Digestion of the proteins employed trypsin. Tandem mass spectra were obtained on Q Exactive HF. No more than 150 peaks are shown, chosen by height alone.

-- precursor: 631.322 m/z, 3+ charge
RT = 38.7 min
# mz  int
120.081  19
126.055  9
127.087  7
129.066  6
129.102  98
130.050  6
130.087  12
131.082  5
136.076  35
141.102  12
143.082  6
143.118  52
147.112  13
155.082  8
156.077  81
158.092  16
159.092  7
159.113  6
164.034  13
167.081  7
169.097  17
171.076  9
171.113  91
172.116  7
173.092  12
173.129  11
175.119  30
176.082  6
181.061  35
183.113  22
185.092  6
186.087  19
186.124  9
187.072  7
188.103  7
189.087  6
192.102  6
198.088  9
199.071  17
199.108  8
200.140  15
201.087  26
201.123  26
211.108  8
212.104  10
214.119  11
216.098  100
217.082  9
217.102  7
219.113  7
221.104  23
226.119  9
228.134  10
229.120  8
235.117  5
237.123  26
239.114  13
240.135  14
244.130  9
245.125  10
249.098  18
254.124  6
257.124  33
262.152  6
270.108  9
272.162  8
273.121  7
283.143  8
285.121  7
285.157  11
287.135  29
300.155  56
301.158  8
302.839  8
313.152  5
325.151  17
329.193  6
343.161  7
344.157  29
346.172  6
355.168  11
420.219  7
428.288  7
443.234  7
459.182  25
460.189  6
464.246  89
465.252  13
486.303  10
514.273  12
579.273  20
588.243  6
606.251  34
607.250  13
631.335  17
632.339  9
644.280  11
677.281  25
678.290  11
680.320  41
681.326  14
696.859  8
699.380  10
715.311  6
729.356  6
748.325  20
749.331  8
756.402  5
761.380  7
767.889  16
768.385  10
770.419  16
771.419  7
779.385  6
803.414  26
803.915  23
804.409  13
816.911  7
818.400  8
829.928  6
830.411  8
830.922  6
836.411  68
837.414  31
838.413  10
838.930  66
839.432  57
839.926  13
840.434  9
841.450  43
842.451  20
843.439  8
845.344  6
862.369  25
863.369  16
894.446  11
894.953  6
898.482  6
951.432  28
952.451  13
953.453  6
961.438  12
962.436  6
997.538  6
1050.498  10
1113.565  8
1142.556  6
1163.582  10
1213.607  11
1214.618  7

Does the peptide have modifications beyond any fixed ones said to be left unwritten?
No.

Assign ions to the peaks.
{"175.119": "y1", "262.152": "y2", "464.246": "y4", "579.273": "y5", "680.320": "y6", "779.385": "y7", "836.411": "y8", "951.432": "y9", "1050.498": "y10", "1163.582": "y11", "767.889": "y14 2+", "803.414": "y15 2+", "838.930": "y16 2+", "216.098": "b2", "287.135": "b3", "1113.565": "b11", "158.092": "y1-NH3", "245.125": "y2-NH3", "346.172": "y3-NH3", "761.380": "y7-H2O", "818.400": "y8-H2O", "829.928": "y16-H2O 2+", "830.411": "y16-NH3 2+", "894.446": "y17-NH3 2+", "198.088": "b2-H2O", "199.071": "b2-NH3", "270.108": "b3-NH3", "188.103": "a2", "226.119": "int(AAT-H2O)", "244.130": "int(AAT)", "443.234": "int(ATNR)", "217.102": "b2 13C", "465.252": "y4 13C", "681.326": "y6 13C", "768.385": "y14 2+ 13C", "803.915": "y15 2+ 13C", "837.414": "y8 13C", "838.413": "y8 13C2", "839.432": "y16 2+ 13C", "839.926": "y16 2+ 13C2", "840.434": "y16 2+ 13C3", "894.953": "y17-NH3 2+ 13C"}

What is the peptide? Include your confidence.
1. SQAATNRLVDGVTDTTSR: confident

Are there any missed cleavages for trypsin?
The number of missed sites is 1: after R7.

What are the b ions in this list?
b2, b3 and b11.

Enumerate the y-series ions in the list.
y1, y2, y4, y5, y6, y7, y8, y9, y10, y11, y14, y15 and y16.

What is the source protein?
Nucleolar GTP-binding protein 1 (CNMCM8927_005754, A0AAN6BQC3, Aspergillus lentulus), residues 590 to 607 (other genes whose proteins hold it: 3).